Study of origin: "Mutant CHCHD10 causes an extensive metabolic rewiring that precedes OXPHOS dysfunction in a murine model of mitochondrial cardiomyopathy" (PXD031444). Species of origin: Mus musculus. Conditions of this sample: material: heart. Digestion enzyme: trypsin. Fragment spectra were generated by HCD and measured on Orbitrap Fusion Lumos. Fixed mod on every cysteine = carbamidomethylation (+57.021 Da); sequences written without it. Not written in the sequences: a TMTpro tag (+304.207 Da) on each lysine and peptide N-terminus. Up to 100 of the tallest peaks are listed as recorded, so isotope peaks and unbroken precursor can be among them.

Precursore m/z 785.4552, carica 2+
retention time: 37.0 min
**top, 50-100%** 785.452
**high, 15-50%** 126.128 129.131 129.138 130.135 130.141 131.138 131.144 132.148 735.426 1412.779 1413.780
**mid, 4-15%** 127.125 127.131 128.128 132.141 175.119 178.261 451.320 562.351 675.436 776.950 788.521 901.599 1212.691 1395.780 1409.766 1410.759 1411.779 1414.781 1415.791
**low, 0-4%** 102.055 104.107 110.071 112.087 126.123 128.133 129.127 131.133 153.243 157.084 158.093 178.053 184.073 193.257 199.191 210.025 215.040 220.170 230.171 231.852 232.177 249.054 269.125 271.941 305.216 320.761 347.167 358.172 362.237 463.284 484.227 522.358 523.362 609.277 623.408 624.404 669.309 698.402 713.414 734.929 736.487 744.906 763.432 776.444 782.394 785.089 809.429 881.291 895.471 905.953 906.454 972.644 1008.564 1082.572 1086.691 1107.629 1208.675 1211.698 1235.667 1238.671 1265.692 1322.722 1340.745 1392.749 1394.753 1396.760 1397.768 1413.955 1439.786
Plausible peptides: {"GTVIIIANHGDR": "99%"}
Elemental formula: C62[13C]7H117N19[15N]2O20; Cleavages seen: 10 of 11; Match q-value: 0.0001; From protein: UTP--glucose-1-phosphate uridylyltransferase (Ugp2, Q91ZJ5); Protein's organism: Mus musculus; Precursor neutral mass: 1568.896 Da; Stretches of unproven order: G10-D11
Labelled peaks: [(175.12, "y1"), (347.17, "y3"), (484.23, "y4"), (669.31, "y6"), (782.39, "y7"), (895.47, "y8"), (1008.56, "y9"), (1107.63, "y10"), (1208.68, "y11"), (362.24, "b1"), (463.28, "b2"), (562.35, "b3"), (675.44, "b4"), (788.52, "b5"), (901.60, "b6"), (972.64, "b7"), (1086.69, "b8"), (1395.78, "b11"), (698.40, "b11++"), (158.09, "y1-NH3"), (776.44, "precursor-H2O++"), (776.95, "precursor-NH3++"), (785.45, "precursor++"), (110.07, "imm. H"), (112.09, "imm. R-NH3"), (305.22, "tag ion"), (126.12, "reporter"), (126.13, "reporter"), (127.13, "reporter"), (127.13, "reporter"), (128.13, "reporter"), (128.13, "reporter"), (129.13, "reporter"), (129.13, "reporter"), (129.14, "reporter"), (130.14, "reporter"), (130.14, "reporter"), (131.13, "reporter"), (131.14, "reporter"), (131.14, "reporter"), (132.14, "reporter"), (132.15, "reporter")]